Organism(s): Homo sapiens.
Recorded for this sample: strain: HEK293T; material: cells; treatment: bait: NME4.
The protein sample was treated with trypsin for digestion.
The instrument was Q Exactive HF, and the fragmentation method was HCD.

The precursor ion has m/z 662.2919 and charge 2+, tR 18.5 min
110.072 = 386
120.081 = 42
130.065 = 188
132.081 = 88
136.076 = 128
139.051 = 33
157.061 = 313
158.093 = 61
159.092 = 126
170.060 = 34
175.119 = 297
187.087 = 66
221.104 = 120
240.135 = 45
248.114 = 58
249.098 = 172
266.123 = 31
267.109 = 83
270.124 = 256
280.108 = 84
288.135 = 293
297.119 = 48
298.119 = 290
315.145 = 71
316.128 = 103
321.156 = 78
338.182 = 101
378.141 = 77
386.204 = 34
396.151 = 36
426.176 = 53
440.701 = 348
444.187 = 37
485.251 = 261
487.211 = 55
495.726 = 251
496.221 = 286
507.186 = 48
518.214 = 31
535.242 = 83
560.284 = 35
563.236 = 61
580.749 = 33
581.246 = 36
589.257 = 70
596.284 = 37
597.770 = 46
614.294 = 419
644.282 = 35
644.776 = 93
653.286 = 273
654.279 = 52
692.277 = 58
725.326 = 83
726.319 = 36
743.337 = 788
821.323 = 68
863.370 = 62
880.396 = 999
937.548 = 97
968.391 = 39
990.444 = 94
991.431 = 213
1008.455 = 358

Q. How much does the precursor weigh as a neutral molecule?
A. M = (m/z − 1.00728) × 2 = 1322.569 Da.

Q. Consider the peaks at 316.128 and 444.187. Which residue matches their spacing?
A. Spacing 128.059 -> glutamine (Q), residue mass 128.059.

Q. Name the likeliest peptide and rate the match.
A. EWQHEEFYR (near certain)

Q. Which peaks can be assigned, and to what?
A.
  880.40 y6
  743.34 y5
  614.29 y4
  110.07 imm. H
  1008.46 y7
  440.70 y6++
  175.12 y1
  288.14 a2
  298.12 b2-H2O
  496.22 y7-NH3++
  653.29 precursor-H2O++
  485.25 y3
  495.73 y7-H2O++
  991.43 y7-NH3
  249.10 int HE-H2O
  136.08 imm. Y
  159.09 imm. W
  316.13 b2
  338.18 y2
  990.44 y7-H2O
  725.33 y5-H2O
  267.11 int HE
  321.16 y2-NH3
  378.14 int HEE-H2O
  315.15 int WQ
  589.26 y8-NH3++
  821.32 b6-H2O
  863.37 y6-NH3
  158.09 y1-NH3
  563.24 b4-H2O
  692.28 b5-H2O
  426.18 b3-H2O
  597.77 y8++
  120.08 imm. F
  968.39 b7-H2O
  596.28 y4-H2O
  444.19 b3
  396.15 int HEE
  581.25 b4
  266.12 int QH

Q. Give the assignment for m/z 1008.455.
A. The annotation at m/z 1008.455 is y7, which stands for the last 7 residues (QHEEFYR), charge 1+.

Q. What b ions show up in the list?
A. b2, b3 and b4.

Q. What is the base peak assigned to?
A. What appears at m/z 880.396 is y6, namely the last 6 residues (HEEFYR), charge 1+.

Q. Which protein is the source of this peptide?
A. Heat shock protein 75 kDa, mitochondrial (TRAP1, Q12931), residues 308 to 316.